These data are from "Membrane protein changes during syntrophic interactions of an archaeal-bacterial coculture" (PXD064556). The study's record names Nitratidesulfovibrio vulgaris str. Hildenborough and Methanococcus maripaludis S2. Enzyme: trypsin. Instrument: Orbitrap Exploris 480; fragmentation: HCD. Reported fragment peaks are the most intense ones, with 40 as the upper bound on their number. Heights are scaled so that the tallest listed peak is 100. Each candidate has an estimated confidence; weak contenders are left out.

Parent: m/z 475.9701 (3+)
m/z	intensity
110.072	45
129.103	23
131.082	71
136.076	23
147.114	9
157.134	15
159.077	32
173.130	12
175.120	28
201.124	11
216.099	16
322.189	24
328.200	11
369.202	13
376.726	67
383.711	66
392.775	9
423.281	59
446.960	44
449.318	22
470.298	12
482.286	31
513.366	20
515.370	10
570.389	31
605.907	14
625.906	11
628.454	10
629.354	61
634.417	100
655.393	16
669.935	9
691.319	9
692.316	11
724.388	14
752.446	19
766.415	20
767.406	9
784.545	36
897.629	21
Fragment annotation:
175.120 y1 +R
515.370 y4 +K(+14.02)VV
628.454 y5 +I
784.545 y7 +GV
392.775 y7++
897.629 y8 +I
449.318 y8++
513.366 y9++ +K
570.389 y10++ +N
605.907 y11++ +A
634.417 y12++ +G
423.281 y12+++
669.935 y13++ +A
446.960 y13+++
159.077 b2 +SA
216.099 b3 +G
625.906 y12-NH3++
131.082 a2
470.298 parent-NH3+++
ID: SAGANKIGVIK(+14.02)VVR - 85%
Molecular formula: C63H116N20O17; Error: +4.0 ppm; Share of listed intensity explained: 52%; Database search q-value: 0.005; Protein match: Large ribosomal subunit protein bL12 (rplL, Q727C8); Neutral mass: 1424.888 Da; Order taken from the database: G8-V9, K11-V13